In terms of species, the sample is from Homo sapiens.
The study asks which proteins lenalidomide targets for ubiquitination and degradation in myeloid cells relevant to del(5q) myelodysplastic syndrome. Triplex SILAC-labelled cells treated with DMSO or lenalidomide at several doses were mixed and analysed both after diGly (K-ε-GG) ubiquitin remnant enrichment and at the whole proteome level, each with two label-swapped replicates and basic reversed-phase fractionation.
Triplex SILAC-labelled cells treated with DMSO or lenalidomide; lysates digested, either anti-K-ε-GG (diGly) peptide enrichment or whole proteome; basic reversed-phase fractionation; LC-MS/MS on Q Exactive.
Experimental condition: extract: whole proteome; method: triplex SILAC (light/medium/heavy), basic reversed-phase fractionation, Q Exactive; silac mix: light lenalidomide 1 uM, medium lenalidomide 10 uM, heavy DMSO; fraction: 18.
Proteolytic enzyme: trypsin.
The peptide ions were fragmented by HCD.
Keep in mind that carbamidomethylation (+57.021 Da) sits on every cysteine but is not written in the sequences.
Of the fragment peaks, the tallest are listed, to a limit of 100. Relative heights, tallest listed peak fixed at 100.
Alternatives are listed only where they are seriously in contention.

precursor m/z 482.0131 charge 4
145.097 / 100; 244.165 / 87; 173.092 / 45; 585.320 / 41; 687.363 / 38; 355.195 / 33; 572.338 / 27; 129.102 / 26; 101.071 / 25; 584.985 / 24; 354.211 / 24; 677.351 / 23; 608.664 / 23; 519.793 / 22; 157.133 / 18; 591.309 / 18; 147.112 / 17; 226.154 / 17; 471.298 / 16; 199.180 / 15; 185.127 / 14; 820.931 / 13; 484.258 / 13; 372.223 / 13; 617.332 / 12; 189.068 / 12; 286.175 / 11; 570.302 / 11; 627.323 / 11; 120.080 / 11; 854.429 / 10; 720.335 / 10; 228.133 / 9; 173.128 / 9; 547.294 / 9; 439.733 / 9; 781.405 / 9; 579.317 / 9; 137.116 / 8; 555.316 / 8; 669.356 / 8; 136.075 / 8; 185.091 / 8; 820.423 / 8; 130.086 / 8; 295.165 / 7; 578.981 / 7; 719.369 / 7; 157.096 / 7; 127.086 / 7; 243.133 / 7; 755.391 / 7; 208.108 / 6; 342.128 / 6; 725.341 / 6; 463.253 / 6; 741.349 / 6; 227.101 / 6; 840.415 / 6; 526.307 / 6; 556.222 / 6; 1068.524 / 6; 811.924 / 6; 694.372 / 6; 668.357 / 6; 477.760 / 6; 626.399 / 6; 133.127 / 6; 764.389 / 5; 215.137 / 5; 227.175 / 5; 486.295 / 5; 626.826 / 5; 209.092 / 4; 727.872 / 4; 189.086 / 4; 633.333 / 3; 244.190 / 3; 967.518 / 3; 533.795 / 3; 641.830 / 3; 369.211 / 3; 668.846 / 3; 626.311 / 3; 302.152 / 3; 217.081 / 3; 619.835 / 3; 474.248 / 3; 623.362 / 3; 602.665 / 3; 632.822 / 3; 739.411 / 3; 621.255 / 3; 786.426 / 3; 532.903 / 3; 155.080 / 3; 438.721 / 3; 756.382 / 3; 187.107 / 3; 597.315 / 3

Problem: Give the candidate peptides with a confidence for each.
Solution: TALLDRKPEDVDTVQPK (secure)

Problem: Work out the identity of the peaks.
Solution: {"147.112": "y1", "244.165": "y2", "372.223": "y3", "572.338": "y5", "687.363": "y6", "786.426": "y7", "547.294": "y14³⁺", "584.985": "y15³⁺", "608.664": "y16³⁺", "173.092": "b2", "286.175": "b3", "570.302": "b10²⁺", "619.835": "b11²⁺", "677.351": "b12²⁺", "727.872": "b13²⁺", "129.102": "y1-H2O", "130.086": "y1-NH3", "226.154": "y2-H2O", "354.211": "y3-H2O", "355.195": "y3-NH3", "555.316": "y5-NH3", "669.356": "y6-H2O", "811.924": "y14-NH3²⁺", "155.080": "b2-H2O", "145.097": "a2", "477.760": "precursor-NH3⁴⁺", "157.133": "int AL-CO", "185.127": "int AL", "189.086": "int DT-CO", "199.180": "int LL-CO", "209.092": "int PE-H2O", "217.081": "int DT", "227.101": "int PE", "227.175": "int LL", "228.133": "int VQ", "342.128": "int PED", "556.222": "int PEDVD", "101.071": "Q immonium", "585.320": "y15³⁺ isotope"}